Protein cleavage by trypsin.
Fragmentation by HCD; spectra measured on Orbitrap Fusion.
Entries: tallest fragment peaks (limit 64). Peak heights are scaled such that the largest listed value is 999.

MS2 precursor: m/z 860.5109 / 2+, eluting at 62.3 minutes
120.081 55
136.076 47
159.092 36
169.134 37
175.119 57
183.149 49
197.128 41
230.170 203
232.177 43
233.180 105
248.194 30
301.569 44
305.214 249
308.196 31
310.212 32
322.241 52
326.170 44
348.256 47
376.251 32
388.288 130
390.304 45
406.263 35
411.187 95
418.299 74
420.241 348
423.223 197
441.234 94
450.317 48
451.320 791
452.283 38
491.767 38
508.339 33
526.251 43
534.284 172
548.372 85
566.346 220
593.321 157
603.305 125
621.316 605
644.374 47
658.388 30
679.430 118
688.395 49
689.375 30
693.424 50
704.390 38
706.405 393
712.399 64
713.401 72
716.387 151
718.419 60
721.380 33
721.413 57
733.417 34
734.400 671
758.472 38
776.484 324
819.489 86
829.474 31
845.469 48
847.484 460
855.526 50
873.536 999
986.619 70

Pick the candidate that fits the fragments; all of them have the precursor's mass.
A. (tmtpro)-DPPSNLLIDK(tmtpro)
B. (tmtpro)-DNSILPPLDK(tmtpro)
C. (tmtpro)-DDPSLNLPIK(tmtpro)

(tmtpro)-DNSILPPLDK(tmtpro), candidate B. b and y ions that find a matching peak: 4 for A, 11 for B and 2 for C.

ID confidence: 0.99
Annotation:
- cleaved tag, 305.21
- internal LPP, 308.20
- internal PLD, 326.17
- b1, 420.24
- internal PPLD, 423.22
- y1, 451.32
- b2, 534.28
- y2, 566.35
- a3, 593.32
- b3-H2O, 603.31
- b3, 621.32
- y3, 679.43
- a4, 706.41
- b4-H2O, 716.39
- b4, 734.40
- y4-H2O, 758.47
- y4, 776.48
- a5, 819.49
- b5-H2O, 829.47
- b5, 847.48
- y5-H2O, 855.53
- y5, 873.54
- y6, 986.62